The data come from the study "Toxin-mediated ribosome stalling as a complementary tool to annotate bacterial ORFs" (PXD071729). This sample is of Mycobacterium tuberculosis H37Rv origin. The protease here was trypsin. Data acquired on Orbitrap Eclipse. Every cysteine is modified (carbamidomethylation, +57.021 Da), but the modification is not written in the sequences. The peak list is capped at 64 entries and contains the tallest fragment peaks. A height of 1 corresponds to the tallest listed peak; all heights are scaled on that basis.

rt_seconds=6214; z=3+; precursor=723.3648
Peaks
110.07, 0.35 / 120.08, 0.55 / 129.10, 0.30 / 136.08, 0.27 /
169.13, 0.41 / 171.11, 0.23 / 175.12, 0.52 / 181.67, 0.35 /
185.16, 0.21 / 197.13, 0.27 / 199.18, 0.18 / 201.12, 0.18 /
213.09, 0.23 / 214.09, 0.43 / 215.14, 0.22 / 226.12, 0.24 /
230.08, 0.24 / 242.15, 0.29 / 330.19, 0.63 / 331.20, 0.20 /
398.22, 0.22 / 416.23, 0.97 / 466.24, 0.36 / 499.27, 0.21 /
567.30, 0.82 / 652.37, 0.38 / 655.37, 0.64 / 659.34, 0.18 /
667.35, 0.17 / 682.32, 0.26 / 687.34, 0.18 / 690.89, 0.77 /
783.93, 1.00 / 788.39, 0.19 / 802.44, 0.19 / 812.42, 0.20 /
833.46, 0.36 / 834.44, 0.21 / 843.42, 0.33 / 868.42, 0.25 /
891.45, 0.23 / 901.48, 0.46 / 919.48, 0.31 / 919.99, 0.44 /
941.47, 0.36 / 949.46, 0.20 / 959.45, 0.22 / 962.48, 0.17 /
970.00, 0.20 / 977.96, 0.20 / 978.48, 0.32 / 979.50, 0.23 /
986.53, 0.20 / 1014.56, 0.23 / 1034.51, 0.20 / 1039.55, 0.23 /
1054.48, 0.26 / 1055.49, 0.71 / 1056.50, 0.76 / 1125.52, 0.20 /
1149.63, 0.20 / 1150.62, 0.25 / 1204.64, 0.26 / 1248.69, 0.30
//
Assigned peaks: y1 +R at 175.12, y12(2+) at 655.37, y13(2+) +A at 690.89, y14(2+) +W at 783.93, y15(2+) +V at 833.46, y17(2+) +GD at 919.48, y18(2+) +T at 970.00, b2 +DN at 230.08, y9-NH3 at 1039.55, AGP internal at 226.12, y17(2+) M+1 at 919.99
First choice: DNTGDVWAGPVSLDELARPR
ID confidence: good, 90%
Share of listed intensity explained: 23%; Species: Mycobacterium tuberculosis; Neutral mass: 2167.073 Da; Stretches of unproven order: D1-N2, G4-D5, G9-P19